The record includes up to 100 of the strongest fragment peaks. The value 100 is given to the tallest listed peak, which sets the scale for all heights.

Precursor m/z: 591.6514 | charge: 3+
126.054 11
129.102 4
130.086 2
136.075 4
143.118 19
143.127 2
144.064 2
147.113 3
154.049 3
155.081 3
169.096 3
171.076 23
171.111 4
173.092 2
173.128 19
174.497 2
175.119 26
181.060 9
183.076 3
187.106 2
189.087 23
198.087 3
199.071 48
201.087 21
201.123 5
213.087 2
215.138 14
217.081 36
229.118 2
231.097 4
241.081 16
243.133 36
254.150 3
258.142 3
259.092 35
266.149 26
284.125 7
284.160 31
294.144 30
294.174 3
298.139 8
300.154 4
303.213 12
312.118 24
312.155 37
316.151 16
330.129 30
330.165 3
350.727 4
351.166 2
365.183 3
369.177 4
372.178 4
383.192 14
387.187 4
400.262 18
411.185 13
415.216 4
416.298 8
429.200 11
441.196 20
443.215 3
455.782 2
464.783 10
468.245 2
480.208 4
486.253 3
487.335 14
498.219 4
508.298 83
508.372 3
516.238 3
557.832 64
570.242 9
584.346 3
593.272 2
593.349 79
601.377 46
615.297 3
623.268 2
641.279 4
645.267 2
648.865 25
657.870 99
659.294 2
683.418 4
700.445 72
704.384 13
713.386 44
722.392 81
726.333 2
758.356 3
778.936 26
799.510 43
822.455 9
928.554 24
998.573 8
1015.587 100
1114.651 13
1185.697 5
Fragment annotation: [(175.119, "y1"), (303.213, "y2"), (416.298, "y3"), (487.335, "y4"), (601.377, "y5"), (700.445, "y6"), (350.727, "y6++"), (799.510, "y7"), (400.262, "y7++"), (928.554, "y8"), (464.783, "y8++"), (1015.587, "y9"), (508.298, "y9++"), (1114.651, "y10"), (557.832, "y10++"), (1185.697, "y11"), (593.349, "y11++"), (657.870, "y12++"), (722.392, "y13++"), (778.936, "y14++"), (822.455, "y15++"), (217.081, "b2"), (330.165, "b3"), (659.294, "b6"), (758.356, "b7"), (584.346, "y5-NH3"), (683.418, "y6-NH3"), (455.782, "y8-H2O++"), (648.865, "y12-H2O++"), (713.386, "y13-H2O++"), (199.071, "b2-H2O"), (312.155, "b3-H2O"), (441.196, "b4-H2O"), (570.242, "b5-H2O"), (641.279, "b6-H2O"), (189.087, "a2"), (143.118, "int. AV-CO"), (169.096, "int. VS-H2O"), (171.111, "int. AV"), (173.092, "int. EA-CO"), (173.128, "int. SI-CO"), (183.076, "int. EA-H2O"), (187.106, "int. VS"), (201.087, "int. EA"), (201.123, "int. SI"), (215.138, "int. IE-CO"), (229.118, "int. EV"), (231.097, "int. EE-CO"), (241.081, "int. EE-H2O"), (243.133, "int. IE"), (258.142, "int. AVS"), (259.092, "int. EE"), (298.139, "int. VSE-H2O"), (300.154, "int. EAV"), (312.118, "int. EEA-H2O"), (316.151, "int. VSE"), (330.129, "int. EEA"), (372.178, "int. IEE"), (387.187, "int. EAVS"), (415.216, "int. VSEV"), (429.200, "int. EEAV"), (443.215, "int. IEEA")]
Top hit: ESIEEAVSEVVNALKR
Assignment confidence: very strong
PTMs: none
Chemical formula: C75H129N21O28
Error: +0.4 ppm
Intensity explained: 84%
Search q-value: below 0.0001
Protein: Energy-dependent translational throttle protein EttA (ettA, P0A9W4)
Protein's organism: Escherichia coli
Precursor neutral mass: 1771.932 Da

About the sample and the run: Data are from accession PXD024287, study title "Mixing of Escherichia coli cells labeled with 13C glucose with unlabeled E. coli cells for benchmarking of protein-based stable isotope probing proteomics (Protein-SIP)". The sample was sourced from Escherichia coli. Conditions of this sample: strain: K-12; material: cell pellet; medium: M9 minimal medium with glucose. Protease: trypsin. Fragmentation: HCD; instrument: Q Exactive Plus.